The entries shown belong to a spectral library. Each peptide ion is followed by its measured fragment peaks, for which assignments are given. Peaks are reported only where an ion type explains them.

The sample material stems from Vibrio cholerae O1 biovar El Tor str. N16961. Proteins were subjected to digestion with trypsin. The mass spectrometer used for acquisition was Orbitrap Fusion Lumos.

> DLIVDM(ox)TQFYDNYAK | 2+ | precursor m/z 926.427
120.080	7	immonium F
129.102	14	y1-18
130.086	9	y1-17
136.076	14	immonium Y
147.113	19	y1
185.165	12	IV-28 internal
201.123	77	a2
213.160	6	IV internal
218.150	20	y2
227.176	5	LI internal
229.118	100	b2
263.070	8	DM(ox) internal
328.187	10	IVD internal
342.202	40	b3
362.140	5	VDM(ox) internal
381.214	10	y3
393.142	7	YDN internal
492.181	5	DM(ox)TQ internal
495.256	20	y4
593.254	5	y5-17
610.286	20	y5
773.349	25	y6
920.414	27	y7
1031.451	13	y8-17
1048.480	9	y8
1132.511	5	y9-17
1149.521	16	y9
1232.563	8	y10-64
1347.592	22	y11-64
1411.571	13	y11
1446.657	13	y12-64
1510.662	6	y12
Reliability: 99%

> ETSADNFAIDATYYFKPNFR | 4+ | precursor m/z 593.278
120.081	100	immonium F
136.076	14	immonium Y
175.119	10	y1
533.283	30	y4
567.792	9	y8(2+)
653.834	11	y10(2+)
654.337	11	y10(2+) isotope
661.380	15	y5
711.347	28	y11(2+)
747.292	12	b7-18
767.890	19	y12(2+)
803.410	9	y13(2+)
971.510	24	y7
1134.577	11	y8
Reliability: 90%

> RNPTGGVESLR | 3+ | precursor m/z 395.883
102.055	12	immonium E
112.087	5	immonium R-17
129.103	51	GV-28 internal
157.096	5	GV internal
158.092	10	y1-17
173.128	8	SL-28 internal
175.119	50	y1
183.112	6	SL-18 internal
201.123	11	SL internal
226.124	25	b4-18(2+)
229.117	6	VE internal
254.124	12	b2-17
254.634	10	b5-18(2+)
271.151	57	b2
288.203	11	y2
375.234	43	y3
441.255	5	a4
451.241	8	b4-18
469.252	6	b4
486.267	22	y4-18
504.277	100	y4
526.271	15	b5
555.303	18	a6
565.285	10	b6-18
566.271	5	b6-17
583.295	90	b6
603.347	9	y5
654.365	14	a7
660.363	9	y6
682.364	12	b7
699.375	5	y7-18
717.389	34	y7
Reliability: 99%

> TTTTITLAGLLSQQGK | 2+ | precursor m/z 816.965
129.103	32	y1-18
147.113	29	y1
185.092	39	b2-18
187.108	75	y2-17
203.103	42	b2
286.141	38	b3-18
387.187	69	b4-18
443.224	29	y4-17
547.285	81	y5
660.373	39	y6
830.475	100	y8
901.512	93	y9
1014.597	41	y10
1115.644	89	y11
Reliability: 99%